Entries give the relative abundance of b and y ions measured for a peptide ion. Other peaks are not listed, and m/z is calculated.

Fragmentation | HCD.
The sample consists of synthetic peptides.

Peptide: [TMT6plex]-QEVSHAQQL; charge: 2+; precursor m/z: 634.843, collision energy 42
132.102 3 y1
260.160 4 y2
358.229 11 b1
405.719 41 b5^2+
441.238 17 b6^2+
487.271 40 b2
505.267 8 b7^2+
586.340 36 b3
673.372 100 b4
810.431 14 b5
881.468 5 b6

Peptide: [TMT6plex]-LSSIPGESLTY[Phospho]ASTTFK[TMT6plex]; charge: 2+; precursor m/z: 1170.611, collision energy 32
343.254 22 b1
376.276 24 y1
430.286 15 b2
517.318 52 b3
523.344 13 y2
624.392 12 y3
630.402 100 b4
725.440 7 y4
727.455 2 b5
784.477 3 b6
812.472 9 y5
855.913 9 y13^2+
883.509 9 y6
912.455 1 y14^2+
913.519 10 b7
1000.551 4 b8
1113.635 3 b9
1126.538 3 y7
1214.683 2 b10
1227.586 5 y8
1340.670 2 y9
1427.702 5 y10
1457.713 1 b11
1528.750 1 b12
1556.745 1 y11
1710.819 27 y13
1823.903 1 y14
1997.967 1 y16

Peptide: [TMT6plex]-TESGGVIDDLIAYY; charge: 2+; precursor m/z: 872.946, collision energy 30
182.081 8 y1
331.218 1 b1
345.145 34 y2
416.182 3 y3
460.260 6 b2
529.266 2 y4
547.292 4 b3
604.314 4 b4
642.350 2 y5
661.335 13 b5
760.404 100 b6
873.488 46 b7
988.515 11 b8
1103.542 94 b9
1216.626 50 b10
1329.710 15 b11
1400.747 11 b12

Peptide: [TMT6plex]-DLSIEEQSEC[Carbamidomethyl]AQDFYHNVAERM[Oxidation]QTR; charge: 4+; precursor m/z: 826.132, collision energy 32
175.119 6 y1
345.197 4 b1
354.185 2 y5^2+
458.281 7 b2
523.253 2 y12^3+
545.313 45 b3
560.780 5 y9^2+
604.281 5 y14^3+
627.960 7 y15^3+
629.309 10 y10^2+
658.397 83 b4
681.304 17 y16^3+
707.362 2 y5
724.318 6 y17^3+
753.329 10 y18^3+
784.375 38 y12^2+
787.440 100 b5
796.015 2 y19^3+
839.029 2 y20^3+
841.889 37 y13^2+
905.918 41 y14^2+
907.441 4 y7
916.482 49 b6
941.437 47 y15^2+
1021.452 59 y16^2+
1044.541 20 b7
1085.973 29 y17^2+
1129.489 41 y18^2+
1131.573 6 b8
1193.519 8 y19^2+
1258.040 3 y20^2+
1260.616 6 b9

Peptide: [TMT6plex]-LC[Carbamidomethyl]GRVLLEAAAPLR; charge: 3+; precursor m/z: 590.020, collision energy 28
175.119 100 y1
358.707 38 b4^2+
521.326 12 b7^2+
527.330 25 y5
585.847 62 b8^2+
598.367 50 y6
621.366 25 b9^2+
656.884 38 b10^2+
692.403 75 b11^2+
727.410 25 y7
797.471 38 b13^2+
840.494 12 y8

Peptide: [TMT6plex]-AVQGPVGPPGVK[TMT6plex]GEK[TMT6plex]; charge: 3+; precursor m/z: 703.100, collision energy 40
301.207 100 b1
376.276 29 y1
400.276 74 b2
460.302 12 y4^2+
505.318 6 y2
509.837 6 y5^2+
528.334 62 b3
538.347 7 y6^2+
562.340 40 y3
585.356 89 b4
586.874 28 y7^2+
635.400 62 y8^2+
663.911 61 y9^2+
682.409 9 b5
713.445 4 y10^2+
761.971 18 y11^2+
773.479 6 b12^2+
781.477 33 b6
790.482 25 y12^2+
801.990 1 b13^2+
838.498 57 b7
854.512 8 y13^2+
866.512 5 b14^2+
904.046 5 y14^2+
919.598 24 y4
935.551 2 b8
1075.688 18 y6
1089.625 4 b10
1172.740 50 y7
1188.694 5 b11
1269.793 22 y8
1326.815 21 y9
1425.883 8 y10
1522.936 4 y11
1579.957 4 y12

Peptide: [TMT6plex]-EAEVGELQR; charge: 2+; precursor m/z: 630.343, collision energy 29
175.119 65 y1
303.178 6 y2
359.213 38 b1
416.262 66 y3
430.250 15 b2
545.304 7 y4
559.292 53 b3
602.326 19 y5
658.361 35 b4
701.394 37 y6
715.382 14 b5
830.437 7 y7
844.425 100 b6
901.474 35 y8
957.509 27 b7
1085.568 28 b8

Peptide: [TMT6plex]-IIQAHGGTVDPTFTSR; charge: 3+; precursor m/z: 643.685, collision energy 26
175.119 3 y1
262.151 1 y2
343.254 2 b1
354.687 3 y6^2+
363.199 2 y3
396.750 39 b5^2+
425.261 28 b6^2+
453.772 18 b7^2+
456.338 3 b2
504.295 24 b8^2+
510.267 1 y4
553.830 11 b9^2+
584.397 11 b3
611.343 100 b10^2+
637.810 15 y12^2+
655.434 36 b4
673.328 2 y13^2+
708.367 75 y6
783.927 1 b13^2+
792.493 4 b5
793.900 1 y15^2+
823.394 18 y7
922.463 9 y8
1023.511 4 y9
1080.532 9 y10
1137.553 26 y11
1221.679 1 b10

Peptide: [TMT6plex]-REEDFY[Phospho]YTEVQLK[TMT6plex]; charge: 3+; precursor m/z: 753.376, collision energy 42
193.639 2 b1^2+
258.161 1 b2^2+
322.682 8 b3^2+
376.276 64 y1
380.195 100 b4^2+
386.271 6 b1
453.730 34 b5^2+
489.360 34 y2
515.314 2 b2
575.244 39 b6^2+
617.418 23 y3
644.357 4 b3
656.776 10 b7^2+
707.300 2 b8^2+
716.487 12 y4
759.383 19 b4
771.821 4 b9^2+
845.529 5 y5
906.452 7 b5
946.577 3 y6
1149.482 3 b6

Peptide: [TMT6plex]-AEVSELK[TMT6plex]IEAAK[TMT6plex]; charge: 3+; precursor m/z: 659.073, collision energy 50
301.207 51 b1
376.276 29 y1
430.250 100 b2
447.313 18 y2
518.350 19 y3
529.318 36 b3
608.371 6 b7^2+
616.350 31 b4
647.393 14 y4
664.913 1 b8^2+
729.434 2 b9^2+
745.393 52 b5
760.477 9 y5
858.477 17 b6

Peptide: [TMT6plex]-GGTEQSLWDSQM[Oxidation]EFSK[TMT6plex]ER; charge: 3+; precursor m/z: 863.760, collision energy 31
175.119 43 y1
448.264 29 y5^2+
574.303 29 b4
693.848 100 y9^2+
702.362 14 b5
789.394 43 b6
902.478 57 b7
1088.557 14 b8
1203.584 86 b9
1208.081 29 b17^2+